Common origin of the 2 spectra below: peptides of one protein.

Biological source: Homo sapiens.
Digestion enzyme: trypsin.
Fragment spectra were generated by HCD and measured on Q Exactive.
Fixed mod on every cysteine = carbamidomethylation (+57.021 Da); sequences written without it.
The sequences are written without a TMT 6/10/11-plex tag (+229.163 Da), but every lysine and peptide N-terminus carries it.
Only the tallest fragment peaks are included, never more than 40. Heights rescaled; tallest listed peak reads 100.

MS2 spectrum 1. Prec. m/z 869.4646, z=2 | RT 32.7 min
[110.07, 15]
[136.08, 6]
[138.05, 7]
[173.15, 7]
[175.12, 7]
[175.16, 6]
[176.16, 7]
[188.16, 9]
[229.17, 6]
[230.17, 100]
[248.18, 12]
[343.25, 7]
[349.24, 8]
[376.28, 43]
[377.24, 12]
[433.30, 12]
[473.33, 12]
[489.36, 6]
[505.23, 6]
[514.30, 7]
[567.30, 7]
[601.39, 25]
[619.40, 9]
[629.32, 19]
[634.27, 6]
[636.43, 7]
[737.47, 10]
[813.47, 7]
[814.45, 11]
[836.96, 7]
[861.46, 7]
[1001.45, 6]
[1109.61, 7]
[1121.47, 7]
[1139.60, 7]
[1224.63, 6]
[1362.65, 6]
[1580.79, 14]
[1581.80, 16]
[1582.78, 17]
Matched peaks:
m/z 110.07: imm(H)
m/z 230.17: tag ion
m/z 349.24: a1
m/z 376.28: y1
m/z 377.24: b1
m/z 489.36: y2
m/z 514.30: b2
m/z 619.40: y3-NH3
m/z 629.32: b3
m/z 636.43: y3
m/z 737.47: y4
m/z 1001.45: b6
m/z 1109.61: y7
m/z 1224.63: y8
m/z 1362.65: b9
Peptide matches: {"FHDNEETFLK": "99%"}

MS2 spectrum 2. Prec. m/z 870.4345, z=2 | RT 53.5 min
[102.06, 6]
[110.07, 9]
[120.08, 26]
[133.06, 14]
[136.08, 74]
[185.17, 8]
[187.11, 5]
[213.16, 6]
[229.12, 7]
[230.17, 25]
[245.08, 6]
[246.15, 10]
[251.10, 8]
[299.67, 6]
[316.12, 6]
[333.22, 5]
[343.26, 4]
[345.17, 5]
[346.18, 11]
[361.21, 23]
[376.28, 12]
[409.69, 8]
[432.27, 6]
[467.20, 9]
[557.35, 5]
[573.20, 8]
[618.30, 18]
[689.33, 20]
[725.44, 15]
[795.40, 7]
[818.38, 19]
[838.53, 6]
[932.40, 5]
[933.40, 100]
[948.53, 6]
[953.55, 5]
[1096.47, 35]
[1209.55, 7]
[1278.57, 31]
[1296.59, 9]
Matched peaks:
m/z 102.06: imm(E)
m/z 133.06: y1
m/z 136.08: imm(Y)
m/z 185.17: VL-CO internal
m/z 187.11: SV internal
m/z 213.16: VL internal
m/z 229.12: y2-NH3
m/z 230.17: tag ion
m/z 245.08: ED internal
m/z 246.15: y2
m/z 316.12: AED internal
m/z 333.22: a1
m/z 361.21: b1
m/z 573.20: PCAED internal
m/z 618.30: b3
m/z 689.33: b4
m/z 818.38: b5
m/z 933.40: b6
m/z 1096.47: b7
m/z 1209.55: b8
m/z 1278.57: b9-H2O
m/z 1296.59: b9
Peptide matches: {"MPCAEDYLSVVLN": "99%"}

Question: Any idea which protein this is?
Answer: Albumin (ALB, P02768).

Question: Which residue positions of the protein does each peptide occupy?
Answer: FHDNEETFLK (151-160), MPCAEDYLSVVLN (470-482).

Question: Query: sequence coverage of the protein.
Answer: Sequence coverage is 4% (23 of 609 residues).